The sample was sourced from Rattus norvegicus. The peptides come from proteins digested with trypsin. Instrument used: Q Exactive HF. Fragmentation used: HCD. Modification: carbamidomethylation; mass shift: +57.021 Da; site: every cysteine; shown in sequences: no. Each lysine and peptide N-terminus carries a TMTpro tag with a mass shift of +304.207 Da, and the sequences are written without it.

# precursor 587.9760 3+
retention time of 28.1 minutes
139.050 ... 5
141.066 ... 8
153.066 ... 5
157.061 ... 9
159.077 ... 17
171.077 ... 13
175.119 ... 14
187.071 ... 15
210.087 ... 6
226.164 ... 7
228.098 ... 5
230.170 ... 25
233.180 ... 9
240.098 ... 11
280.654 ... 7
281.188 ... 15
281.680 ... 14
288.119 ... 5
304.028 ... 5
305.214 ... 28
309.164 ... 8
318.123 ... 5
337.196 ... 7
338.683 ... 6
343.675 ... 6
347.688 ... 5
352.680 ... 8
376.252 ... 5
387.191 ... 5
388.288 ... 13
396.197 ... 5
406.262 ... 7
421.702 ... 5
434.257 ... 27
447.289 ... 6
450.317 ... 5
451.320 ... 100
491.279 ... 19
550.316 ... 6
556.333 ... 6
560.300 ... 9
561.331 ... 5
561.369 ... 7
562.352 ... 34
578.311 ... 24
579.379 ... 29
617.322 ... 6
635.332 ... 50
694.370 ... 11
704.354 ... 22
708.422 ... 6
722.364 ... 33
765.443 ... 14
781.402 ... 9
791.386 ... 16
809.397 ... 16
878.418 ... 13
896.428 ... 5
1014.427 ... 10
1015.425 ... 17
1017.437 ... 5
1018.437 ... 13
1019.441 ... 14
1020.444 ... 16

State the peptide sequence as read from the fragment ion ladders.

Precursor: m/z 587.9760; charge: 3+; neutral mass: 1760.906 Da.

y ions: C-terminus first, starting mass water plus a proton (19.018):
y1 451.320: +432.302 = K(+304.21)
y2 579.379: +128.059 = Q
y3 708.422: +129.043 = E
y4 765.443: +57.021 = G
The whole peptide (MH+) lies 996.47 above the last y ion, matching unidentified residues

b ions in order from the N-terminus, measured from a proton (1.007):
b1 434.257: +433.250 = E with the terminal +304.21
b2 491.279: +57.022 = G
b3 578.311: +87.032 = S
b4 635.332: +57.021 = G
b5 722.364: +87.032 = S
b6 809.397: +87.033 = S
b7 896.428: +87.031 = S

Across the two ladders, b 896.428 to the complement of y 765.443: 101.05 = T

The match is the peptide EGSGSSSTGEQK. Its calculated mass is 1760.904 Da.

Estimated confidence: very high, 99%
Identified fragments:
* 451.320 = y1
* 635.332 = b4
* 562.352 = y2-NH3
* 722.364 = b5
* 579.379 = y2
* 305.214 = tag ion
* 434.257 = b1
* 578.311 = b3
* 704.354 = b5-H2O
* 491.279 = b2
* 159.077 = int(TG)
* 809.397 = b6
* 791.386 = b6-H2O
* 187.071 = int(GE)
* 281.680 = y2-NH3²⁺
* 765.443 = y4
* 878.418 = b7-H2O
* 694.370 = a5
* 560.300 = b3-H2O
* 781.402 = a6
* 141.066 = int(TG-H2O)
* 561.369 = y2-H2O
* 226.164 = y1²⁺
* 406.262 = a1
* 550.316 = a3
* 617.322 = b4-H2O
* 708.422 = y3
* 288.119 = int(TGE)
* 896.428 = b7